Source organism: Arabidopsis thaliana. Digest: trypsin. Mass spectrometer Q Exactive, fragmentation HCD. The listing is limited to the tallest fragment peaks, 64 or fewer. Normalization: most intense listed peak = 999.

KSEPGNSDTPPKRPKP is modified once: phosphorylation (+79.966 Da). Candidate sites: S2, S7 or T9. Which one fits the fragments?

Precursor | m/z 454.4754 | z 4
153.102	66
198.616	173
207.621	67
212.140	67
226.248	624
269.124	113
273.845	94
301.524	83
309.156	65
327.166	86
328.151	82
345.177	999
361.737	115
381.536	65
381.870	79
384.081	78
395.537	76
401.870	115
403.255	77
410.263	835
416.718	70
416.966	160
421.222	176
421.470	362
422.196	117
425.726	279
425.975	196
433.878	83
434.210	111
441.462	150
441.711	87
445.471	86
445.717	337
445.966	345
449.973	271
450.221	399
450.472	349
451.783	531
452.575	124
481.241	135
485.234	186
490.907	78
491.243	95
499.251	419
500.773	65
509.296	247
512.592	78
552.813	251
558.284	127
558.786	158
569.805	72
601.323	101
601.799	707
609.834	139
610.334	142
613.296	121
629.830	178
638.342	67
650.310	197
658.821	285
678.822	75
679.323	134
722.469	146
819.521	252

T9 bears the modification, and the peptide is KSEPGNSDT[+79.9663]PPKRPKP. The ions y8^2 at 500.773 and y9^2 at 558.284 fit T9 and not S7. A fit to b3 at 345.177, b5 at 499.251 and y10^2 at 601.799 is obtained with T9 and not with S2.

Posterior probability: 0.99
Interpreted peaks: 722.47 = y6; 361.74 = y6^2; 819.52 = y7 +P; 410.26 = y7^2; 273.85 = y7^3; 500.77 = y8^2 +T[+79.9663]; 558.28 = y9^2 +D; 601.80 = y10^2 +S; 658.82 = y11^2 +N; 490.91 = y13^3 +PG; 345.18 = b3 +KSE; 499.25 = b5 +PG; 613.30 = b6 +N; 451.78 = y8-H3PO4^2; 509.30 = y9-H3PO4^2; 552.81 = y10-H3PO4^2; 609.83 = y11-H3PO4^2; 650.31 = y11-NH3^2; 638.34 = y12-H3PO4^2; 678.82 = y12-NH3^2; 327.17 = b3-H2O; 328.15 = b3-NH3; 481.24 = b5-H2O; 449.97 = precursor-H2O^4; 450.22 = precursor-NH3^4; 269.12 = internal PGN; 384.08 = internal SDT[+79.9663]; 450.47 = precursor-NH3^4 iso1; 491.24 = y13^3 iso1; 558.79 = y9^2 iso1; 610.33 = y11-H3PO4^2 iso1